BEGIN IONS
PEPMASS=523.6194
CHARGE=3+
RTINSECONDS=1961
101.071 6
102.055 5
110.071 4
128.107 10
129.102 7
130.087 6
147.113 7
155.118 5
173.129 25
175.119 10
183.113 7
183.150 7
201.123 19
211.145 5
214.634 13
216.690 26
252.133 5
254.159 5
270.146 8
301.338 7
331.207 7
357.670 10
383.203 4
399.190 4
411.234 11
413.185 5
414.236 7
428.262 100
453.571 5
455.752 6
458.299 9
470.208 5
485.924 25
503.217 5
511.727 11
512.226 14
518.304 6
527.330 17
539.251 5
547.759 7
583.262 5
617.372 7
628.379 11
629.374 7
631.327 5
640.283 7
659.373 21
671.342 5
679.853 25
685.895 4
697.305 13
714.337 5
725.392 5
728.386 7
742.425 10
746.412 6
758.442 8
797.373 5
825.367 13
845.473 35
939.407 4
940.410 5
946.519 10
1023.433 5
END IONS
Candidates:
#1 IPPNSSNLEVSRQK [highly likely]
Mods: none
Error: +2.9 ppm
Cleavages seen: 7 of 13
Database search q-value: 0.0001
Source protein: Ermin (Ermn, Q5EBJ4)
Protein's organism: Mus musculus
Neutral mass: 1567.836 Da
Order not fixed by the main ion series: N4-L8, S11-Q13
Fragment assignments:
485.924 → y(13)+++
679.853 → y(12)++
617.372 → y(5)
129.102 → y(1)-H2O
147.113 → y(1)
183.150 → a(2)
728.386 → y(13)++
746.412 → y(6)
518.304 → y(4)
101.071 → imm(Q)
130.087 → y(1)-NH3
631.327 → y(11)++
102.055 → imm(E)
453.571 → y(12)+++
671.342 → y(12)-NH3++
211.145 → b(2)

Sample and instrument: The sample under study is from Mus musculus. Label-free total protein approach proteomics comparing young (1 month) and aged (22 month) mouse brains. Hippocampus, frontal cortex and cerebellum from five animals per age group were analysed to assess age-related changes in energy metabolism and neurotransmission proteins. Brain regions lysed in SDS; MED FASP digestion with LysC then trypsin without cysteine alkylation; LC-MS/MS on Q Exactive HF; MaxQuant analysis with total protein approach quantification. Digestion of the proteins employed trypsin. Which instrument and fragmentation? Q Exactive HF and HCD.